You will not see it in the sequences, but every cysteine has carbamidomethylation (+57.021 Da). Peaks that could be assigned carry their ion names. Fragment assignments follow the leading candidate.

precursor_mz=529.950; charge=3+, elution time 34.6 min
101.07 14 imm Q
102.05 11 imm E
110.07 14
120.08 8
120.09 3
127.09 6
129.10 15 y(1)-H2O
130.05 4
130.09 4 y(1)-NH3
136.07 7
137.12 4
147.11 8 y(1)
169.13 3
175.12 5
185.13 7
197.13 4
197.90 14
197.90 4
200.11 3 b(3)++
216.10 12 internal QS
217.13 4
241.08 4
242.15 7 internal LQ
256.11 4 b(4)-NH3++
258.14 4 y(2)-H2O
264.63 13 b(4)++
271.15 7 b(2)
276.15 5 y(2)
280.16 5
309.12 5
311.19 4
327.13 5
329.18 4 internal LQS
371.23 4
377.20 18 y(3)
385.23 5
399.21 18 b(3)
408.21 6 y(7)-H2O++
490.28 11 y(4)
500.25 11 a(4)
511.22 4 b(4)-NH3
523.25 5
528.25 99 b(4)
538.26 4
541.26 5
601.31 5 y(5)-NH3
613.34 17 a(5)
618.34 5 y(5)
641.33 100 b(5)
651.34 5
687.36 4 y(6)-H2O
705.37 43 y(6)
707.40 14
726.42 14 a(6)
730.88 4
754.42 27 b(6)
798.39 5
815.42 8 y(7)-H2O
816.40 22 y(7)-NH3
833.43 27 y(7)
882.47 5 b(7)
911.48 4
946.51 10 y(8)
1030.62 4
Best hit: RNQELLQSQLTEK selected as M+1
ID confidence: probable
Modified residues: none; Calculated mass: 1585.8424 Da; Bond coverage: 11 of 12; Species: Homo sapiens; Observed mass: 1586.828 Da (M+1 peak); Order not fixed by the main ion series: R1-N2

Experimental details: The biological source of the sample is Homo sapiens. Sample details: strain: HEK293; material: cells; method: SILAC labelling; fraction: 07. The digesting enzyme was trypsin. Which fragmentation method? HCD.